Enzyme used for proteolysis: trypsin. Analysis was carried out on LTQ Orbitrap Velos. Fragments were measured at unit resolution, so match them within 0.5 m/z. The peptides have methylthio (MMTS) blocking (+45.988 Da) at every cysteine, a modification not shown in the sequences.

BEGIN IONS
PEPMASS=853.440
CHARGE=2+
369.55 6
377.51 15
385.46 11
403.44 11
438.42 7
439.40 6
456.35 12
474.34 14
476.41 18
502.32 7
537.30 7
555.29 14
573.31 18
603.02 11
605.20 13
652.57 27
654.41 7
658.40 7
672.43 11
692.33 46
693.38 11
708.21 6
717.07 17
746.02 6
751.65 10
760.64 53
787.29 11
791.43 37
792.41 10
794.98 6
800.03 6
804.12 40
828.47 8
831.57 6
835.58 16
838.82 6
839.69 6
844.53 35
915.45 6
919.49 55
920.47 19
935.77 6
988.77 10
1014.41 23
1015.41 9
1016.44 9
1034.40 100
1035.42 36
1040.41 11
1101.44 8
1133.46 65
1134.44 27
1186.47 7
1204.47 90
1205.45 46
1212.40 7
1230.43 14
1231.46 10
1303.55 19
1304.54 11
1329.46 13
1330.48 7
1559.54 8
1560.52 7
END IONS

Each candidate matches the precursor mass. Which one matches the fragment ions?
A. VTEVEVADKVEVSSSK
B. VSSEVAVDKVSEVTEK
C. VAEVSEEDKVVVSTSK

Best fit: B
The number of matched b and y ions is 3 for A, 26 for B and 3 for C.

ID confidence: 90%
Explained peaks:
  502.32 b5
  555.29 b6-H2O
  573.31 b6
  603.02 y11++
  605.20 y5
  652.57 y12++
  654.41 b7-H2O
  672.43 b7
  692.33 y6
  693.38 y6 M+1
  717.07 y13++
  760.64 y14++
  787.29 b8
  791.43 y7
  792.41 y7 M+1
  794.98 y15-H2O++
  804.12 y15++
  844.53 precursor-H2O++
  915.45 b9
  919.49 y8
  920.47 y8 M+1
  1014.41 b10
  1015.41 b10 M+1
  1016.44 y9-H2O
  1034.40 y9
  1035.42 y9 M+1
  1101.44 b11
  1133.46 y10
  1134.44 y10 M+1
  1186.47 y11-H2O
  1204.47 y11
  1205.45 y11 M+1
  1212.40 b12-H2O
  1230.43 b12
  1231.46 b12 M+1
  1303.55 y12
  1304.54 y12 M+1
  1329.46 b13
  1330.48 b13 M+1
  1559.54 b15
  1560.52 b15 M+1